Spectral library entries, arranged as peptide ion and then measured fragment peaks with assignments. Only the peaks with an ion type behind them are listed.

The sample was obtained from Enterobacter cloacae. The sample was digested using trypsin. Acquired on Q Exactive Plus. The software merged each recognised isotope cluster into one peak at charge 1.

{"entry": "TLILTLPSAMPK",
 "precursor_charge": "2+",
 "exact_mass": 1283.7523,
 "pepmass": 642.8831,
 "msms": [[104.054, 12, "imm(M)"], [129.103, 29, "y1-H2O"], [130.087, 7, "y1-NH3"], [147.113, 17, "y1"], [187.145, 78, "a2"], [197.129, 14, "b2-H2O"], [215.140, 100, "b2"], [244.166, 27, "y2"], [256.130, 8, "int PSA"], [310.213, 10, "b3-H2O"], [328.224, 30, "b3"], [387.170, 10, "int PSAM"], [630.329, 62, "y6"], [743.414, 24, "y7"], [844.464, 49, "y8"], [957.547, 49, "y9"], [1070.631, 12, "y10"]]}
Est. probability: 99%

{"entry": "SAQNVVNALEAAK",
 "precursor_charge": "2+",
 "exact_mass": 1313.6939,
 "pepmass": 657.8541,
 "msms": [[101.072, 46, "imm(Q)"], [102.055, 5, "imm(E)"], [129.103, 18, "y1-H2O"], [130.087, 10, "y1-NH3"], [131.082, 26, "a2"], [147.113, 24, "y1"], [159.077, 20, "b2"], [186.123, 4, "int NV-CO"], [200.103, 5, "int AQ"], [214.119, 6, "int NV"], [218.150, 8, "y2"], [243.110, 16, "int QN"], [285.157, 7, "int VNA"], [287.135, 11, "b3"], [289.187, 15, "y3"], [384.152, 10, "b4-NH3"], [401.178, 15, "b4"], [418.230, 14, "y4"], [428.213, 5, "int NALE"], [472.250, 6, "a5"], [483.220, 9, "b5-NH3"], [500.247, 17, "b5"], [531.314, 9, "y5"], [602.354, 9, "y6"], [716.395, 46, "y7"], [815.462, 100, "y8"], [914.533, 23, "y9"], [1028.575, 39, "y10"], [1138.626, 31, "y11-H2O"]]}
Est. probability: 99%

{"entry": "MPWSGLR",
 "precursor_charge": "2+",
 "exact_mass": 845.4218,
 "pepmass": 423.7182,
 "msms": [[70.066, 41, "imm(P)"], [86.097, 36, "imm(L/I)"], [104.053, 52, "imm(M)"], [158.093, 3, "y1-NH3"], [159.092, 7, "imm(W)"], [175.119, 13, "y1"], [201.106, 6, "a2"], [229.100, 2, "b2"], [256.145, 10, "int PW-CO"], [271.174, 1, "y2-NH3"], [284.139, 7, "int PW"], [288.204, 2, "y2"], [345.225, 4, "y3"], [371.171, 2, "int PWS"], [432.258, 35, "y4"], [601.308, 4, "y5-NH3"], [618.337, 49, "y5"], [697.380, 4, "y6-H2O"], [715.390, 100, "y6"]]}
Est. probability: 99%

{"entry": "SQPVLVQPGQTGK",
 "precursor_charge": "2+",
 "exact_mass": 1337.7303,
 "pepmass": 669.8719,
 "msms": [[101.072, 4, "imm(Q)"], [129.103, 5, "y1-H2O"], [147.113, 3, "y1"], [169.134, 36, "int PV-CO"], [185.165, 4, "int VL-CO"], [186.088, 3, "int GQ"], [188.103, 3, "a2"], [197.129, 36, "int PV"], [198.087, 3, "b2-H2O"], [199.072, 7, "b2-NH3"], [204.135, 3, "y2"], [213.160, 3, "int VL"], [216.098, 41, "b2"], [283.141, 3, "int QPG"], [305.183, 6, "y3"], [310.213, 31, "int PVL"], [313.151, 4, "b3"], [409.282, 11, "int PVLV"], [412.220, 4, "b4"], [416.216, 4, "y4-NH3"], [490.267, 3, "y5"], [525.305, 3, "b5"], [537.339, 9, "int PVLVQ"], [569.306, 5, "y6-H2O"], [587.316, 100, "y6"], [697.365, 9, "y7-H2O"], [698.349, 30, "y7-NH3"], [715.374, 18, "y7"], [814.442, 33, "y8"], [927.527, 52, "y9"], [1026.591, 9, "y10"], [1123.649, 87, "y11"]]}
Est. probability: 99%

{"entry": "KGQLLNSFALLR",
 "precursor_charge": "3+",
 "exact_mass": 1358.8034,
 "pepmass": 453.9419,
 "msms": [[120.081, 76, "imm(F)"], [157.134, 6, "int AL-CO"], [158.093, 4, "y1-NH3"], [169.098, 3, "b2-NH3"], [175.119, 28, "y1"], [184.072, 2, "int NS-H2O"], [185.129, 3, "int AL"], [186.088, 3, "int GQ"], [191.118, 2, "int FA-CO"], [199.181, 4, "int LL-CO"], [200.140, 2, "int LN-CO"], [202.083, 2, "int NS"], [207.113, 10, "int SF-CO"], [219.113, 3, "int FA"], [227.177, 3, "int LL"], [228.135, 4, "int LN"], [235.108, 5, "int SF"], [271.176, 9, "y2-NH3"], [288.204, 17, "y2"], [297.156, 5, "b3-NH3"], [299.171, 5, "int GQL"], [306.145, 2, "int SFA"], [314.181, 3, "b3"], [371.216, 3, "b7(2+)"], [384.264, 2, "y3-NH3"], [399.273, 4, "a4"], [401.288, 34, "y3"], [410.242, 11, "b4-NH3"], [419.233, 4, "int SFAL"], [427.267, 28, "b4"], [472.325, 100, "y4"], [512.355, 4, "a5"], [523.325, 3, "b5-NH3"], [540.353, 20, "b5"], [619.394, 23, "y5"], [637.367, 5, "b6-NH3"], [654.395, 10, "b6"], [706.427, 18, "y6"], [723.415, 13, "b7-H2O"], [724.400, 5, "b7-NH3"], [741.426, 16, "b7"], [802.453, 3, "y7-H2O"], [803.443, 3, "y7-NH3"], [820.467, 9, "y7"]]}
Est. probability: 99%